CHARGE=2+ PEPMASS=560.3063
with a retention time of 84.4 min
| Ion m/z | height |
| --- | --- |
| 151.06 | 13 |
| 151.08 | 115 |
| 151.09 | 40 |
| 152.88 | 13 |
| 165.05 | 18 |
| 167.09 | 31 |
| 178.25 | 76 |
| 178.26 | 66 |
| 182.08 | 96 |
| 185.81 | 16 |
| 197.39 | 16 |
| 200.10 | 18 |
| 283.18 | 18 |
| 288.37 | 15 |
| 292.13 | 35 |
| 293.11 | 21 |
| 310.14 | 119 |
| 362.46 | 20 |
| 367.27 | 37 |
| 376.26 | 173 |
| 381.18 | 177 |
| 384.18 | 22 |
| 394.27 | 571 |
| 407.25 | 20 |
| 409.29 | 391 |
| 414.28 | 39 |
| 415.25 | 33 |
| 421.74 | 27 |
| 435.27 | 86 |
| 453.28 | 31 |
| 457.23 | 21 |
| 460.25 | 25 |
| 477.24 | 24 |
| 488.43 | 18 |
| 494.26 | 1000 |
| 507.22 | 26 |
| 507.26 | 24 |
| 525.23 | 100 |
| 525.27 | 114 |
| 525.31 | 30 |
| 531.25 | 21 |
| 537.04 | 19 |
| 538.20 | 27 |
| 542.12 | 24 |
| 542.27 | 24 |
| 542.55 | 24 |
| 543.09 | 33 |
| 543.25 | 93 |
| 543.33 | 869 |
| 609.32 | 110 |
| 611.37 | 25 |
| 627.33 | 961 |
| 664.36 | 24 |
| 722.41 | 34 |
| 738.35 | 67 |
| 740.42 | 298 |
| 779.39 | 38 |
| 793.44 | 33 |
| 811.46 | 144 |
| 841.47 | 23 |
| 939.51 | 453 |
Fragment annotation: b4 at 457.23, b6 +GL at 627.33, b7 +L at 740.42, b8 +A at 811.46, b9 +Q at 939.51, y2-NH3 at 292.13, b6-H2O at 609.32, b7-H2O at 722.41, b8-H2O at 793.44
Potential peptides:
  EVLDGLLAQY-(amid)	95%
Modified residues: amidation on the C-terminus | Calculated mass: 1118.5972 Da | Precursor mass error: +0.8 ppm | Cleavages seen: 5 of 9 | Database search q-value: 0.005 | Protein: Insulin-like growth factor 2 mRNA-binding protein 2 (IGF2BP2, Q9Y6M1) | Position in protein: 96-105 | Precursor neutral mass: 1118.598 Da

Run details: The sample was prepared from Homo sapiens. The sample: material: brain tumor tissue; clinical group: medulloblastoma; extract: HLA class I immunoprecipitation (W6/32). The spectra come from peptides that were not subjected to protease digestion. Acquisition details: instrument Orbitrap Fusion Lumos, fragmentation CID.